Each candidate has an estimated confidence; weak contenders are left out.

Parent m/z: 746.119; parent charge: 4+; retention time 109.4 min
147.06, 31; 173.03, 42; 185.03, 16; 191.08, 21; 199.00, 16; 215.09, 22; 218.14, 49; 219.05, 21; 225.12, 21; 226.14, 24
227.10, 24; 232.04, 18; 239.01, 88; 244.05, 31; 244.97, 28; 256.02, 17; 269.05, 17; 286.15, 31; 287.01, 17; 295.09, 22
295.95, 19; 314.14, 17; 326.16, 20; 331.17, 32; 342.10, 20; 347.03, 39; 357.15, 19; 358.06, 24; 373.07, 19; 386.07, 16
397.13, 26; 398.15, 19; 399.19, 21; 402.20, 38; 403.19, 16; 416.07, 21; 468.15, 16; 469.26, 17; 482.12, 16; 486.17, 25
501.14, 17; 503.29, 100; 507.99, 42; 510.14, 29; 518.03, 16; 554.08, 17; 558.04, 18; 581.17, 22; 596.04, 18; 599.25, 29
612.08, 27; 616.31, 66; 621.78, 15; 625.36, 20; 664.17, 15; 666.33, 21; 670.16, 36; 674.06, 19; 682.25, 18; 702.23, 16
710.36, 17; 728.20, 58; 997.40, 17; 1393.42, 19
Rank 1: DCQYTALLEDKILAEDEDGNEITALAK
Chance of being right: 99%
Calculated mass: 2980.4223 Da
Protein match: Putative major head protein (ORF122, F1D1E5)
Observed mass: 2980.447 Da
Peaks accounted for:
147.06,y1
218.14,y2
331.17,y3
402.20,y4
503.29,y5
616.31,y6
347.03,b3
510.14,b4
682.25,b6
314.14,y3-NH3
664.17,b6-H2O
191.08,a2
482.12,a4

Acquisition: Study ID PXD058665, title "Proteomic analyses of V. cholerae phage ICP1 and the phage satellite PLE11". The study covers Vibrio cholerae O1 biovar El Tor str. N16961 and Vibrio phage ICP1_2006_E. Recorded for this sample: strain: ICP1_2006_Dha_E deltaCRISPR deltacas2-3; material: purified ICP1 virions; genotype: PLE-negative host; treatment: infection with ICP1_2006_Dha_E deltaCRISPR deltacas2-3 at MOI 2.5. Protease: trypsin. Spectra from Orbitrap Fusion Lumos, fragmentation method HCD. The fragment scans are low resolution (about ±0.5 m/z).